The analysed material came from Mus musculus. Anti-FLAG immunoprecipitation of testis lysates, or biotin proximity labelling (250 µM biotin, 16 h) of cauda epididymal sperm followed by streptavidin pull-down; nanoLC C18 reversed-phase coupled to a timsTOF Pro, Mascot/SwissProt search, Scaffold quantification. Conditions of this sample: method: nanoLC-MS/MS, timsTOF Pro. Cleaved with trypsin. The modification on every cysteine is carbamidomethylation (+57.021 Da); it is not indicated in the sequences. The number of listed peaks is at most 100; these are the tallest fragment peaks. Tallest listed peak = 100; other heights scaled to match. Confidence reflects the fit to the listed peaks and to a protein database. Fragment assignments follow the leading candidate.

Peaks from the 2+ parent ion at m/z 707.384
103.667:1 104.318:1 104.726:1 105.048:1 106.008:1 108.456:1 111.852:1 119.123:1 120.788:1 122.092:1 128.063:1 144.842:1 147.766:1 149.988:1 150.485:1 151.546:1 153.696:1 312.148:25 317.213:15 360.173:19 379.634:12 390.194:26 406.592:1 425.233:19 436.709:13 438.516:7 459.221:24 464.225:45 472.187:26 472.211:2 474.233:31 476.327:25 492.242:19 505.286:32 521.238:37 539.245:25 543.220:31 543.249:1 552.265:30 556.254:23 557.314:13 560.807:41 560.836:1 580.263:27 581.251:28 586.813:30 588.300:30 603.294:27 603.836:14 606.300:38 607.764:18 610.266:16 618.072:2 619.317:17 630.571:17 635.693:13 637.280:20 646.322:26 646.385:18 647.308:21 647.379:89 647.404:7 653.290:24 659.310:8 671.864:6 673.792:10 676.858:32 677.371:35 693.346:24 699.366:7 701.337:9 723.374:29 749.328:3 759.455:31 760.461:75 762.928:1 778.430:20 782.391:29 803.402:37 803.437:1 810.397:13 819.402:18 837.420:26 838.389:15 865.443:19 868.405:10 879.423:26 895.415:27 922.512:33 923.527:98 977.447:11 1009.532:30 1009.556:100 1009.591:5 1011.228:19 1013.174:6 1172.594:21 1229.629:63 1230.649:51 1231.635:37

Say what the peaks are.
y3 = 317.213, b5-18 = 474.233, b5 = 492.242, y9^2+ = 505.286, y10^2+ = 586.813, y6 = 646.385, y12^2+ = 671.864, y7 = 759.455, b8-18 = 879.423, y8 = 922.512, y9 = 1009.556, y10 = 1172.594, y11 = 1229.629

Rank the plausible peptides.
ALGYSYLESLLGK, probability 99%

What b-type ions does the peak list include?
b5.

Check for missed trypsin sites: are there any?
None were missed.